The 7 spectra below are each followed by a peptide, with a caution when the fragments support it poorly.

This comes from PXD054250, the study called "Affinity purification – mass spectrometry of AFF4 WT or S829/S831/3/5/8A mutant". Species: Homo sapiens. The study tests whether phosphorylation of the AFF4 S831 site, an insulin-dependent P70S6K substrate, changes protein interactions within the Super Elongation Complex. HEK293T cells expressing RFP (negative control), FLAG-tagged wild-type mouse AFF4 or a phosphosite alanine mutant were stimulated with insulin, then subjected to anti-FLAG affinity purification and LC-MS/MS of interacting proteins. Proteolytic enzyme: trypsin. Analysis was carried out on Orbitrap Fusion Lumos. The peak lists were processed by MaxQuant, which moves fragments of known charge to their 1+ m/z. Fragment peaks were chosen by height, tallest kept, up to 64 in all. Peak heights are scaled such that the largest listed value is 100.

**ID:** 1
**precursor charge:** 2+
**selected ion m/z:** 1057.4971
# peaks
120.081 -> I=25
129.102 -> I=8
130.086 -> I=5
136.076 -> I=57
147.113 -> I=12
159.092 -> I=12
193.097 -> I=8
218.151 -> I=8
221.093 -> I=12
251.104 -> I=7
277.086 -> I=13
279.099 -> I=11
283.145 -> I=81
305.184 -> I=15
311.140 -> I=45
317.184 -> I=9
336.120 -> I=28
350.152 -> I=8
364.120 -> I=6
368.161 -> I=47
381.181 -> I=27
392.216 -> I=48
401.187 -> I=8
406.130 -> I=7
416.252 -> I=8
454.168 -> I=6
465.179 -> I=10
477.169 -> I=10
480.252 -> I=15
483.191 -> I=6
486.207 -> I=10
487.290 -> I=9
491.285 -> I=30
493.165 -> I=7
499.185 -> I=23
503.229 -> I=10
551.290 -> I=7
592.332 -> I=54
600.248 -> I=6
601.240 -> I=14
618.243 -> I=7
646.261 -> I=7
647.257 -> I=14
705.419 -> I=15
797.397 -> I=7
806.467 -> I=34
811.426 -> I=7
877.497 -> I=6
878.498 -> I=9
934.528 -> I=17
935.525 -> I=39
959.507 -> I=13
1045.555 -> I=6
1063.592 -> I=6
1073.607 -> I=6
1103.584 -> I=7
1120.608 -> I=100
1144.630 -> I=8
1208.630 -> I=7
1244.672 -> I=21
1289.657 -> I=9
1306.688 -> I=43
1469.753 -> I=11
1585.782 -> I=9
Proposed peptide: SEM[+15.9949]EEALTAITEELAVSM[+15.9949]K
ID confidence: 90%
Alternatives: -
Elemental formula: C87H148N20O36S2; Precursor error: -0.5 ppm; Matched intensity: 12%; Bonds covered: 6 of 18; Species: Homo sapiens; Precursor neutral mass: 2112.980 Da
Peaks accounted for:
* 381.181 = y3+
* 480.252 = y4+
* 959.507 = y9-CH4SO+
* 147.113 = y1+
* 487.290 = y5-CH4SO+
* 317.184 = y3-CH4SO+
* 129.102 = y1-H2O+
* 416.252 = y4-CH4SO+
* 493.165 = b4+
* 811.426 = y15++
* 551.290 = y5+
* 364.120 = b3+
* 130.086 = y1-NH3+

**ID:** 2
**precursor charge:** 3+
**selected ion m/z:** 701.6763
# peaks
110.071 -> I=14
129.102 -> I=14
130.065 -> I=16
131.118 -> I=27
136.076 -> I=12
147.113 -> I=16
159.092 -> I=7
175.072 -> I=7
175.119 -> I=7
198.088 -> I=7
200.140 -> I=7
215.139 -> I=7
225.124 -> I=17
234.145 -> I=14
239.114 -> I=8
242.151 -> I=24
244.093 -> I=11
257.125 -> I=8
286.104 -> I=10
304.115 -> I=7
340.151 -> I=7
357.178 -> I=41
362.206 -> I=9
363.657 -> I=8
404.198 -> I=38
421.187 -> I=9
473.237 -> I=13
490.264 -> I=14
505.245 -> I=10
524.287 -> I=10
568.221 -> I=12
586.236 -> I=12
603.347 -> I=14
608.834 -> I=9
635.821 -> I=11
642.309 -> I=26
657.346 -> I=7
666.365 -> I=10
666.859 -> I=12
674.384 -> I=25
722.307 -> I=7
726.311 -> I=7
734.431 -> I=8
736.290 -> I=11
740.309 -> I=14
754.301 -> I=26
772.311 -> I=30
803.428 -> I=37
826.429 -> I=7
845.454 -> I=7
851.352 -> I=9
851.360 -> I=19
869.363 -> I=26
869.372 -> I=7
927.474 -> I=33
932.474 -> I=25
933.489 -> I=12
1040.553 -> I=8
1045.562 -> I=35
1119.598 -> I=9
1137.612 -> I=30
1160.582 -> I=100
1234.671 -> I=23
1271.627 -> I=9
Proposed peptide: EMTHSWPPPLTAIHTPC[+57.0215]K
ID confidence: 99%
Alternatives: -
Elemental formula: C94H143N25O26S2; Precursor error: -0.3 ppm; Matched intensity: 36%; Bonds covered: 11 of 17; Species: Homo sapiens; Precursor neutral mass: 2102.007 Da
Peaks accounted for:
* 404.198 = y3+
* 927.474 = y8+
* 1137.612 = y10+
* 772.311 = b6+
* 869.363 = b7+
* 642.309 = y5+
* 754.301 = b6-H2O+
* 1234.671 = y11+
* 147.113 = y1+
* 110.071 = immonium H
* 129.102 = y1-H2O+
* 568.221 = b5-H2O+
* 586.236 = b5+
* 666.365 = y12++
* 505.245 = y4+
* 851.352 = b7-H2O+
* 1119.598 = y10-H2O+
* 608.834 = y11-H2O++
* 1040.553 = y9+
* 657.346 = y12-H2O++
* 826.429 = y7+
* 159.092 = immonium W

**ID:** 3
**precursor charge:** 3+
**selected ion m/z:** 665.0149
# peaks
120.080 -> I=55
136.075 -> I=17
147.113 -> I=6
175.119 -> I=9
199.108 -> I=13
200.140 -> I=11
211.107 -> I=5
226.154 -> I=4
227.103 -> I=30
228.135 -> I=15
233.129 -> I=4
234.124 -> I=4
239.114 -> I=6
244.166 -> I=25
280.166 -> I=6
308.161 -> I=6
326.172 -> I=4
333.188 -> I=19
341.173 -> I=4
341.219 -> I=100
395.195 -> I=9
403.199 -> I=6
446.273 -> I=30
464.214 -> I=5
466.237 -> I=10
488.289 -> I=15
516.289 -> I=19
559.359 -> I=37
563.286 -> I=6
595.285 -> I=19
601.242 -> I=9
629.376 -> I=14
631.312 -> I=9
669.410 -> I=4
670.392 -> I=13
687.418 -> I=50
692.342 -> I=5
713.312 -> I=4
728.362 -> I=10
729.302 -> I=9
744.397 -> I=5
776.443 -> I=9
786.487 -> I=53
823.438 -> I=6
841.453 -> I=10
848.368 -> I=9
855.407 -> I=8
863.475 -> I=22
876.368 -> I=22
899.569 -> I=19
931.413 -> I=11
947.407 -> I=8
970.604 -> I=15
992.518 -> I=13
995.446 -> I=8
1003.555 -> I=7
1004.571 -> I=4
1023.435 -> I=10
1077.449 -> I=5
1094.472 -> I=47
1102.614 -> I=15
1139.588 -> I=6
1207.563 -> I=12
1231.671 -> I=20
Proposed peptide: YDGHQQFFAIVQLIGTR
ID confidence: 99%
Alternatives: -
Elemental formula: C92H137N25O25; Precursor error: +0.6 ppm; Matched intensity: 60%; Bonds covered: 11 of 16; Species: Homo sapiens; Precursor neutral mass: 1992.023 Da
Peaks accounted for:
* 341.219 = IVQ internal
* 120.080 = immonium F
* 786.487 = y7+
* 687.418 = y6+
* 1094.472 = b9+
* 559.359 = y5+
* 446.273 = y4+
* 876.368 = b7+
* 899.569 = y8+
* 333.188 = y3+
* 136.075 = immonium Y
* 970.604 = y9+
* 228.135 = VQ internal
* 670.392 = y6-NH3+
* 1207.563 = b10+
* 200.140 = VQ-CO internal
* 1023.435 = b8+
* 601.242 = b5+
* 175.119 = y1+
* 729.302 = b6+
* 848.368 = a7+
* 995.446 = a8+
* 1077.449 = b9-NH3+
* 669.410 = y6-H2O+

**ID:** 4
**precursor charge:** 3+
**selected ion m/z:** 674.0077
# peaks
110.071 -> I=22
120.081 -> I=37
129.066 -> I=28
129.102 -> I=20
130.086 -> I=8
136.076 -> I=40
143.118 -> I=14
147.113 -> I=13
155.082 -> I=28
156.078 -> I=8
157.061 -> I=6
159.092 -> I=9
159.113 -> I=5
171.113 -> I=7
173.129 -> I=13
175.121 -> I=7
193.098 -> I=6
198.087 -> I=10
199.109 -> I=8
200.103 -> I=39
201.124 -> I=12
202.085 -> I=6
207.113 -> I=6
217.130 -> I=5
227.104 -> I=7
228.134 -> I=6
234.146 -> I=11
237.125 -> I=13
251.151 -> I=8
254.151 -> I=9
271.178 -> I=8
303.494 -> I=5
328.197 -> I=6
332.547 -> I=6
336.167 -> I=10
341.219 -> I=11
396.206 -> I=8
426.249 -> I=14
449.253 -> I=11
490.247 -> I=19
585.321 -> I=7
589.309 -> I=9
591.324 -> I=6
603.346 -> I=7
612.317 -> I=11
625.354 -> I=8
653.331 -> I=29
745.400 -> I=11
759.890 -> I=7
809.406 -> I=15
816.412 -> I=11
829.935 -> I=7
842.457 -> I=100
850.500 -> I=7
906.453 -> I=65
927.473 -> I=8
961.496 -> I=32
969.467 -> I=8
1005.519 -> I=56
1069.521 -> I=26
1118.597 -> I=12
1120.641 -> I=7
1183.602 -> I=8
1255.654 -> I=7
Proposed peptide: GAAVGFPTHLYPGVYPAM[+15.9949]R
ID confidence: 90%
Alternatives: -
Elemental formula: C94H138N24O24S; Precursor error: -1.2 ppm; Matched intensity: 55%; Bonds covered: 7 of 18; Species: Homo sapiens; Precursor neutral mass: 2019.001 Da
Peaks accounted for:
* 842.457 = y8-CH4SO+
* 906.453 = y8+
* 1005.519 = y9-CH4SO+
* 136.076 = immonium Y
* 200.103 = b3+
* 120.081 = immonium F
* 129.066 = b2+
* 1069.521 = y9+
* 110.071 = immonium H
* 490.247 = y4+
* 809.406 = y7+
* 426.249 = y4-CH4SO+
* 612.317 = PTHLY internal
* 745.400 = y7-CH4SO+
* 449.253 = PTHL internal
* 336.167 = PTH internal
* 254.151 = PGV internal
* 589.309 = y5-CH4SO+
* 175.121 = y1+
* 228.134 = AVG internal

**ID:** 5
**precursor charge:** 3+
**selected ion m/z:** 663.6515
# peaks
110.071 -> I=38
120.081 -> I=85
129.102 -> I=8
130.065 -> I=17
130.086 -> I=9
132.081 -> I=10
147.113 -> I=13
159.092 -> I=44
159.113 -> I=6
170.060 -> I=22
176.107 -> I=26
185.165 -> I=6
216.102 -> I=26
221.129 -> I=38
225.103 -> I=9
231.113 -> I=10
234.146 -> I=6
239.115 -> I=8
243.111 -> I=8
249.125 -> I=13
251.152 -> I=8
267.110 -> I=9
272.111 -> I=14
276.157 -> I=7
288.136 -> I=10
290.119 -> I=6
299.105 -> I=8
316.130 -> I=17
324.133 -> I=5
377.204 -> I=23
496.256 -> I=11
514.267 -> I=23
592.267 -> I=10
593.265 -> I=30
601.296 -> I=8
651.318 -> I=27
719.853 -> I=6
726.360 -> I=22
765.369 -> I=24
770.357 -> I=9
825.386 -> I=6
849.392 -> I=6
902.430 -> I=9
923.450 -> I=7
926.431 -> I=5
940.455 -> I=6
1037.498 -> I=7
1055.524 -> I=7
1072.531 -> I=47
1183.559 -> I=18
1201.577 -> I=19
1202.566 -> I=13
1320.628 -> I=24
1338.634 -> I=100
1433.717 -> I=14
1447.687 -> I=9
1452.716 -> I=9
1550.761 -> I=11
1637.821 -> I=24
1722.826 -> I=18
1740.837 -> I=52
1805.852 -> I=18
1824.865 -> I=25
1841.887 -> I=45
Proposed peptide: M[+15.9949]GNRHAKASSPQGFDVDR
ID confidence: 40%
Alternatives: LHPTDGSSGQNSKVGTGMSK at M+1 - 10%
The fragments do not clearly separate these candidates.
Precursor neutral mass: 1987.933 Da
Peaks accounted for, taking the likeliest candidate:
* 1338.634 = b13+
* 120.081 = immonium F
* 1841.887 = y17+
* 110.071 = immonium H
* 651.318 = y5+
* 1824.865 = y17-NH3+
* 1320.628 = b13-H2O+

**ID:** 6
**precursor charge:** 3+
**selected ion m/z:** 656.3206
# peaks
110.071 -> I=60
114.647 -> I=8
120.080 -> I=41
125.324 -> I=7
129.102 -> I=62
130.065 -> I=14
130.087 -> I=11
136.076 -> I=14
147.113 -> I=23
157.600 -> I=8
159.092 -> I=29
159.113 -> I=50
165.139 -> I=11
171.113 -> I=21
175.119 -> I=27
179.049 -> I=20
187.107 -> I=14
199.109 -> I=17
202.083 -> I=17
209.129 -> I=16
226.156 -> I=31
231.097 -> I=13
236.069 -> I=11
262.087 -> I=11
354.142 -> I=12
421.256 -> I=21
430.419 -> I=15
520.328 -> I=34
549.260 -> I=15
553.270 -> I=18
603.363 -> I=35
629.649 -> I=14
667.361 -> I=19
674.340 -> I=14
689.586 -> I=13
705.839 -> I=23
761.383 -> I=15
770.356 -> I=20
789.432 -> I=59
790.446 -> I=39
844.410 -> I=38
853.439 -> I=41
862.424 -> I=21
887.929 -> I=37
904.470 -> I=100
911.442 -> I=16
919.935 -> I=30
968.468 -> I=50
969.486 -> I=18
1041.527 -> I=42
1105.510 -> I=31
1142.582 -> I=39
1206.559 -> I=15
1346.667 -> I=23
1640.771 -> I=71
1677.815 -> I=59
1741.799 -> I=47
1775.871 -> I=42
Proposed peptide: KPTTEGFTHDWM[+15.9949]VFVR
ID confidence: 99%
Alternatives: -
Elemental formula: C90H131N23O25S; Precursor error: -0.4 ppm; Matched intensity: 64%; Bonds covered: 13 of 15; Species: Homo sapiens; Precursor neutral mass: 1965.940 Da
Peaks accounted for:
* 904.470 = y7-CH4SO+
* 1640.771 = y13+
* 110.071 = immonium H
* 968.468 = y7+
* 1741.799 = y14+
* 1041.527 = y8-CH4SO+
* 120.080 = immonium F
* 853.439 = y6+
* 1142.582 = y9-CH4SO+
* 844.410 = b8-H2O+
* 887.929 = b15-H2O++
* 603.363 = y5-CH4SO+
* 520.328 = y4+
* 226.156 = b2+
* 1105.510 = y8+
* 919.935 = y15++
* 159.092 = immonium W
* 175.119 = y1+
* 705.839 = y11++
* 1346.667 = y11-CH4SO+
* 862.424 = b8+
* 171.113 = PT-CO internal
* 421.256 = y3+
* 770.356 = y12++
* 667.361 = y5+
* 553.270 = y8++
* 199.109 = PT internal
* 209.129 = b2-NH3+
* 1206.559 = y9+
* 761.383 = b7+
* 231.097 = TE internal
* 354.142 = THD internal

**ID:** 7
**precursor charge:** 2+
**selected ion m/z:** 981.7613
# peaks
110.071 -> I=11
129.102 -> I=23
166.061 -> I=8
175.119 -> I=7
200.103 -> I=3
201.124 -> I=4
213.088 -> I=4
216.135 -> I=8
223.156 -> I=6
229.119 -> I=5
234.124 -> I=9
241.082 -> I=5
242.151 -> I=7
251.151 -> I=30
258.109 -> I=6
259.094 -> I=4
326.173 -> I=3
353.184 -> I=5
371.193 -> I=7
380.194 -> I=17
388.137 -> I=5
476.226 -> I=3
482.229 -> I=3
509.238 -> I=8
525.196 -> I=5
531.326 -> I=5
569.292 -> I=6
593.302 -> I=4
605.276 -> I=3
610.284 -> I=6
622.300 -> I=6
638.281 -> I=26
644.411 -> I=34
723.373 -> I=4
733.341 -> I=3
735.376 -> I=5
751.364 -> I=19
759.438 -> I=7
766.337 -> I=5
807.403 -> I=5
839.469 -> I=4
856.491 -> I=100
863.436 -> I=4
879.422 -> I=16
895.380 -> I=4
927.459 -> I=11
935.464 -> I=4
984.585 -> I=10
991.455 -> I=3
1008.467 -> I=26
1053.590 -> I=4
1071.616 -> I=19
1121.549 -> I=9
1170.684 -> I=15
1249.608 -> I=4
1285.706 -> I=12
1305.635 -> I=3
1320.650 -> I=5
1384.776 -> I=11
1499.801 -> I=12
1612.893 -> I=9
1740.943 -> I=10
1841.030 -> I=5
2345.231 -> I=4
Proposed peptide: no peptide assigned
Precursor neutral mass: 1961.508 Da